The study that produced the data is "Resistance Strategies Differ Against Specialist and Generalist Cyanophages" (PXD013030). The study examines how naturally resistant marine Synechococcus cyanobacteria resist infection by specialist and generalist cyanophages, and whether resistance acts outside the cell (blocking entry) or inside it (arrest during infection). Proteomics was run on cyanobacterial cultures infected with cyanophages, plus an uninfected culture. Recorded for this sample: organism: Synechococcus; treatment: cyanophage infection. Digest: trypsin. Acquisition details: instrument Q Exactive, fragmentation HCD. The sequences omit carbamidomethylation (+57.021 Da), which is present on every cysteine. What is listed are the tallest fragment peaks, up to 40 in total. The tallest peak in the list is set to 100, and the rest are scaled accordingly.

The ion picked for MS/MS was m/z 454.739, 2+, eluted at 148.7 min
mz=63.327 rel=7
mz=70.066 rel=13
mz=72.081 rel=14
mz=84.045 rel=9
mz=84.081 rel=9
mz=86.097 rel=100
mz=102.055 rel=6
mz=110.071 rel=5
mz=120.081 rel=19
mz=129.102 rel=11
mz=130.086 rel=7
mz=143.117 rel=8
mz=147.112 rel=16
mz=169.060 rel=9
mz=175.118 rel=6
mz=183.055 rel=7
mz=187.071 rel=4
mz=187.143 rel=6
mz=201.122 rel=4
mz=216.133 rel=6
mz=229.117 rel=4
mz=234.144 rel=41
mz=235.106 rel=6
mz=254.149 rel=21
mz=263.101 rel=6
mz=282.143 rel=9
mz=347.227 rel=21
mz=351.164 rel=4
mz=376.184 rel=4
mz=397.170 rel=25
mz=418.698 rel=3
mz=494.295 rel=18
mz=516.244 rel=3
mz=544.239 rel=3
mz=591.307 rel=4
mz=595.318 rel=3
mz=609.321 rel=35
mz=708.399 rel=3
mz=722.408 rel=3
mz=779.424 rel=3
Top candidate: EGIDFLSK, 99%
Molecular formula: C41H65N9O14; Theoretical neutral mass: 907.4651 Da; Intensity explained: 78%; Bonds covered: 7 of 7; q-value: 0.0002; Neutral mass: 907.463 Da
Peak labels: 84.05 = imm. E-H2O | 84.08 = imm. K-NH3 | 86.10 = imm. L/I | 102.06 = a1 | 120.08 = imm. F | 129.10 = y1-H2O | 130.09 = y1-NH3 | 147.11 = y1 | 169.06 = b2-H2O | 187.07 = b2 | 201.12 = internal-LS | 216.13 = y2-H2O | 229.12 = internal-ID | 234.14 = y2 | 235.11 = internal-DF-CO | 263.10 = internal-DF | 282.14 = b3-H2O | 347.23 = y3 | 376.18 = internal-IDF | 397.17 = b4-H2O | 494.30 = y4 | 544.24 = b5-H2O | 591.31 = y5-H2O | 609.32 = y5 | 722.41 = y6 | 779.42 = y7